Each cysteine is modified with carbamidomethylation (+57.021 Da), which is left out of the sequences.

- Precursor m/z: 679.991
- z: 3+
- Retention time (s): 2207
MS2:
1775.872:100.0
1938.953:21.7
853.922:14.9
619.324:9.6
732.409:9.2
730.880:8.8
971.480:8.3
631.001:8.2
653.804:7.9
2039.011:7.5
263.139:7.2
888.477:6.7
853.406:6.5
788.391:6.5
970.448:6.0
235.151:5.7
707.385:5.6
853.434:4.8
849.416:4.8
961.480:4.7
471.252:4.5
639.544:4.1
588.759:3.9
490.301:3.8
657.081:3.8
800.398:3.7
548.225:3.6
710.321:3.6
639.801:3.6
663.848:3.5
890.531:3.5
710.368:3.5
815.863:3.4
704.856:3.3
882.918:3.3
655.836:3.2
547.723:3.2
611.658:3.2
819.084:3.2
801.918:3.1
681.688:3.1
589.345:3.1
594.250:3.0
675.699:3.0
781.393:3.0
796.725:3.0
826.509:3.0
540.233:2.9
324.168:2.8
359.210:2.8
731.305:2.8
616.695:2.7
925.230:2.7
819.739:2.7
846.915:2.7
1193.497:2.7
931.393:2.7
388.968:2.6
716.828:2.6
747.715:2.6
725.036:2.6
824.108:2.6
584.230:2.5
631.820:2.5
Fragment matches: 730.880 [y12++], 788.391 [y13++ +D], 1775.872 [y15+ +AE], 1938.953 [y16+ +Y], 263.139 [b2+ +VY], 540.233 [b9++], 1193.497 [b10+ +N], 653.804 [b11++ +I], 471.252 [y8-H2O++], 588.759 [b10-NH3++]
Assignment: VYAEDERSENILESDLR
Conf.: 0.85
PTMs: none
Chemical formula: C85H136N24O34
Share of listed intensity explained: 42%
Cleavages seen: 7 of 16
Neutral mass: 2036.951 Da

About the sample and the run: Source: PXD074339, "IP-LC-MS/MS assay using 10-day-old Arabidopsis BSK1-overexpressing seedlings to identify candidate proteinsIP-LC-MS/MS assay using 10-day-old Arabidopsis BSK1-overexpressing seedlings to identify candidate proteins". The sample was obtained from Arabidopsis thaliana. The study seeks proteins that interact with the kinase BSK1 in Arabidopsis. Sample details: material: seedlings; time: 10 days; extract: anti-GFP immunoprecipitation. The digesting enzyme was trypsin. Precursors were fragmented using CID; instrument: timsTOF Pro.